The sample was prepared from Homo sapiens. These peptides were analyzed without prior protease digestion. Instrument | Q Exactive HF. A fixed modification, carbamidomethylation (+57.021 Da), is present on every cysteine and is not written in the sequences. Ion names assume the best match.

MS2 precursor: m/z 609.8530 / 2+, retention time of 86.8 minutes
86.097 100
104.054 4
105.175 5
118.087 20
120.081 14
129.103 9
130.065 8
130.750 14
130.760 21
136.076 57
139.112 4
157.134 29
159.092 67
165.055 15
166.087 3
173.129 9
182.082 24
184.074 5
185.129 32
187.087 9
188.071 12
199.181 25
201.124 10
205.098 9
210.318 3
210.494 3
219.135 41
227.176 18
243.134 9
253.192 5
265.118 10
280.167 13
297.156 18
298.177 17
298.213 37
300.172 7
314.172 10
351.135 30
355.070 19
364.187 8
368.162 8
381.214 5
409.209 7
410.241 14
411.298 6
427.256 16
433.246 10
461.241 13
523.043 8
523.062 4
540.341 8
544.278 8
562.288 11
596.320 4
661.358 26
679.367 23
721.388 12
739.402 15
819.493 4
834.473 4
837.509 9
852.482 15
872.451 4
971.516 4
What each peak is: 118.087 y1; 219.135 y2; 679.367 y6; 185.129 b2; 298.213 b3; 411.298 b4; 540.341 b5; 837.509 b8; 201.124 y2-H2O; 364.187 y3-H2O; 661.358 y6-H2O; 819.493 b8-H2O; 157.134 a2; 199.181 LI-CO internal; 227.176 LI internal; 243.134 LE internal; 265.118 YT internal; 280.167 PSL-H2O internal; 298.177 PSL internal; 461.241 PSLY internal; 562.288 PSLYT internal; 86.097 imm(L/I); 136.076 imm(Y)
Ranked matches:
  ALILEPSLYTV (99%)
Modifications: none
Monoisotopic mass: 1217.6907 Da
Mass error: +0.6 ppm
Share of listed intensity explained: 53%
Backbone bonds with an ion: 7 of 10
Species: Homo sapiens
Neutral mass: 1217.691 Da
Order not shown by the fragments: A1-L2, P6-L8